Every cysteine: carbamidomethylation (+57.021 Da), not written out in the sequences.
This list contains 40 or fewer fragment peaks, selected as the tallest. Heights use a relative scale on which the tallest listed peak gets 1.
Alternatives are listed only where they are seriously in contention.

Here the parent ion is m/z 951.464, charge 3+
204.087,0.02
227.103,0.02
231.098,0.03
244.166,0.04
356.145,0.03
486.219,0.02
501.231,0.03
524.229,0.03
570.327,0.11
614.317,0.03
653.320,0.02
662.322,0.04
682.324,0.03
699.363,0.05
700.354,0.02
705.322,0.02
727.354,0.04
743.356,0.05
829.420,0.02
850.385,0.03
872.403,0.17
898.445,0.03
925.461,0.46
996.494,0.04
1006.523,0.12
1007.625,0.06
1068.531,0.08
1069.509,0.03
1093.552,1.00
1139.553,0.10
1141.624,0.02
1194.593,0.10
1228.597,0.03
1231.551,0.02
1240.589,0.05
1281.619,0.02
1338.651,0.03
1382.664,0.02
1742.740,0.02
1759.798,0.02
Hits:
1. KDDAALEEPVATTETSTPAPEEPASAPK, 0.99
Modified residues: none
Elemental formula: C121H194N30O49
Share of listed intensity explained: 80%
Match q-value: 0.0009
Protein: Uncharacterized protein si:dkey-56m19.5 (si:dkey-56m19.5, A0ACD6B7M3)
Location: 77-104
Taxon: Danio rerio
Measured neutral mass: 2851.370 Da
Peaks accounted for:
204.087,0.02 = unassigned
227.103,0.02 = b2-NH3
231.098,0.03 = internal TE
244.166,0.04 = y2
356.145,0.03 = internal EEP
486.219,0.02 = unassigned
501.231,0.03 = b5
524.229,0.03 = unassigned
570.327,0.11 = y6
614.317,0.03 = b6
653.320,0.02 = unassigned
662.322,0.04 = b13-H2O(2+)
682.324,0.03 = unassigned
699.363,0.05 = y7
700.354,0.02 = unassigned
705.322,0.02 = unassigned
727.354,0.04 = unassigned
743.356,0.05 = b7
829.420,0.02 = unassigned
850.385,0.03 = unassigned
872.403,0.17 = b8
898.445,0.03 = unassigned
925.461,0.46 = y9
996.494,0.04 = y10
1006.523,0.12 = unassigned
1007.625,0.06 = unassigned
1068.531,0.08 = b10
1069.509,0.03 = unassigned
1093.552,1.00 = y11
1139.553,0.10 = b11
1141.624,0.02 = unassigned
1194.593,0.10 = y12
1228.597,0.03 = unassigned
1231.551,0.02 = unassigned
1240.589,0.05 = b12
1281.619,0.02 = y13
1338.651,0.03 = unassigned
1382.664,0.02 = y14
1742.740,0.02 = unassigned
1759.798,0.02 = b17

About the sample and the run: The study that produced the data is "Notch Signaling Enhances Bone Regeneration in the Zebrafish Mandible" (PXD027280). The sample was prepared from Danio rerio. The sample: material: regenerating mandible tissue. The protease here was trypsin. Measured on Q Exactive HF. The software merged each recognised isotope cluster into one peak at charge 1.